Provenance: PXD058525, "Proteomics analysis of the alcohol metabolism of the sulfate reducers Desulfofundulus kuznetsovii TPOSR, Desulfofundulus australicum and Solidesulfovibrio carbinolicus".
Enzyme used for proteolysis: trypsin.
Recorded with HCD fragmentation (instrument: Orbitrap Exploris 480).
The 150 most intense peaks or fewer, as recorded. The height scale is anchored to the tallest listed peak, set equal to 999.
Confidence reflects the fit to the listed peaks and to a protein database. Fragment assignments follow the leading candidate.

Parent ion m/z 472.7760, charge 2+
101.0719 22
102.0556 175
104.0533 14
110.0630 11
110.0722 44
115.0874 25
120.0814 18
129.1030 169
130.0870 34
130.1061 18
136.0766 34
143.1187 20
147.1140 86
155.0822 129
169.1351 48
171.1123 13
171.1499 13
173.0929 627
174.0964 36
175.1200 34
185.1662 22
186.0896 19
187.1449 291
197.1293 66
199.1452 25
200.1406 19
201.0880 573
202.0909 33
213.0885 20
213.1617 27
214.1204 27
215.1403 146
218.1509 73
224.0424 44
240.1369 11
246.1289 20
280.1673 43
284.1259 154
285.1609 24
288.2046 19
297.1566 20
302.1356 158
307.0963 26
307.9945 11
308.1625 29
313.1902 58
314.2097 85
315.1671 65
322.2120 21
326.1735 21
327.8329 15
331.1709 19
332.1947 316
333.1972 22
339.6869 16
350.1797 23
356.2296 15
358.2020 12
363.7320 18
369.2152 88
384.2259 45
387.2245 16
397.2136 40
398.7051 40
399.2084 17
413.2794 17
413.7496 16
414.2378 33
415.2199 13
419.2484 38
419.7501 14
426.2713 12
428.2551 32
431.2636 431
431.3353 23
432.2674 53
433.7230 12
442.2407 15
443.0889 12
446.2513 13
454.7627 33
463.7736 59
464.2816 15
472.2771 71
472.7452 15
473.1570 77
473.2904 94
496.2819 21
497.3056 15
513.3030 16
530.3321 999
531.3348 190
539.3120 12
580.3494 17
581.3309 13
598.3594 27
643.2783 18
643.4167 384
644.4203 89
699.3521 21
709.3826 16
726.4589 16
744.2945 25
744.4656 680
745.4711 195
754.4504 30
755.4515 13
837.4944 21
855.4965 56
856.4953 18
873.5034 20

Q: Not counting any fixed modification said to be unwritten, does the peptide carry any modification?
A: No.

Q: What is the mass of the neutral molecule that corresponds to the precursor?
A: Neutral mass: 943.537 Da; formula: (m/z − 1.00728) × 2.

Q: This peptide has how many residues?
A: 9 amino acid residues.

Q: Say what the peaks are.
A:
ion	m/z
y1 +K	147.1140
y2 +A	218.1509
y3 +N	332.1947
y4 +V	431.2636
y5 +V	530.3321
y6 +I	643.4167
y6++	322.2120
y7 +T	744.4656
y8 +E	873.5034
b2 +AE	201.0880
b3 +T	302.1356
b4 +I	415.2199
y1-H2O	129.1030
y1-NH3	130.0870
y2-H2O	200.1406
y3-NH3	315.1671
y4-NH3	414.2378
y5-NH3	513.3030
y7-H2O	726.4589
y7-H2O++	363.7320
y8-H2O	855.4965
y8-H2O++	428.2551
b3-H2O	284.1259
b4-H2O	397.2136
b5-H2O	496.2819
a2	173.0929
a4	387.2245
p-H2O++	463.7736
internal-VV-CO	171.1499
internal-IV-CO	185.1662
internal-NA	186.0896
internal-TI-CO	187.1449
internal-TI-H2O	197.1293
internal-VV	199.1452
internal-IV	213.1617
internal-VN	214.1204
internal-TI	215.1403
internal-VVN	313.1902
internal-TIV	314.2097
internal-VVNA	384.2259
internal-TIVV	413.2794
internal-IVVN	426.2713
Imm-E	102.0556
y1-H2O isotope	130.1061
a2 isotope	174.0964
b2 isotope	202.0909
y3 isotope	333.1972
y4 isotope	432.2674
y5 isotope	531.3348
y6 isotope	644.4203
y7 isotope	745.4711
y8-H2O isotope	856.4953

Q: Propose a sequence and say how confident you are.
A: AETIVVNAK (high, 99%)